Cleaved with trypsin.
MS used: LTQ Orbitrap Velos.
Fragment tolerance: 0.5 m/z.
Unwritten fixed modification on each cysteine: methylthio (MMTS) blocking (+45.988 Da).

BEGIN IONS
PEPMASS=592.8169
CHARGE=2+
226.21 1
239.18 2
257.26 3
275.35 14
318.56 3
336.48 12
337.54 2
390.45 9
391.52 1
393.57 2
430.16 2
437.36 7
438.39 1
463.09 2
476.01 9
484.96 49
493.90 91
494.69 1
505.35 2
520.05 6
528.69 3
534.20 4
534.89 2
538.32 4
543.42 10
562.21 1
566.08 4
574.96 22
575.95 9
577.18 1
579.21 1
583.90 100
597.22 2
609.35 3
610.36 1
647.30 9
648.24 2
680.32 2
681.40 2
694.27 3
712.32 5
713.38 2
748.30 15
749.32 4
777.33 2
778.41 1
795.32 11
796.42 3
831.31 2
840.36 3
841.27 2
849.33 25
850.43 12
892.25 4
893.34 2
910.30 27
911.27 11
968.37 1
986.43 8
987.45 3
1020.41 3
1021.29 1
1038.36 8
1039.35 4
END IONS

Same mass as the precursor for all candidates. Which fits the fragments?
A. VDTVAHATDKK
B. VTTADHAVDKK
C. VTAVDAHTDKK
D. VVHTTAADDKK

Option: D; peptide: VVHTTAADDKK. Matched fragment ions of the b and y series: 9 for A, 7 for B, 8 for C and 19 for D.

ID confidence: 0.99
Ion assignments: p-H2O(2+) at 583.90; y9(2+) at 493.90; y9-H2O(2+) at 484.96; b9 at 910.30; y8 at 849.33; y7 at 748.30; y2 at 275.35; y8 13C at 850.43; b9 13C at 911.27; b8 at 795.32; y10(2+) at 543.42; y3 at 390.45; y6 at 647.30; y9 at 986.43; b10 at 1038.36; b4 at 437.36; y7 13C at 749.32; b9-H2O at 892.25; b5 at 538.32; b10 13C at 1039.35; b6 at 609.35; y9 13C at 987.45; b8 13C at 796.42; y2-H2O at 257.26; b10-H2O at 1020.41; y8-H2O at 831.31; b7 at 680.32; b8-H2O at 777.33; b9-H2O 13C at 893.34; y4 at 505.35; y6 13C at 648.24; b6 13C at 610.36; b4 13C at 438.39; b10-H2O 13C at 1021.29; b8-H2O 13C at 778.41; y3 13C at 391.52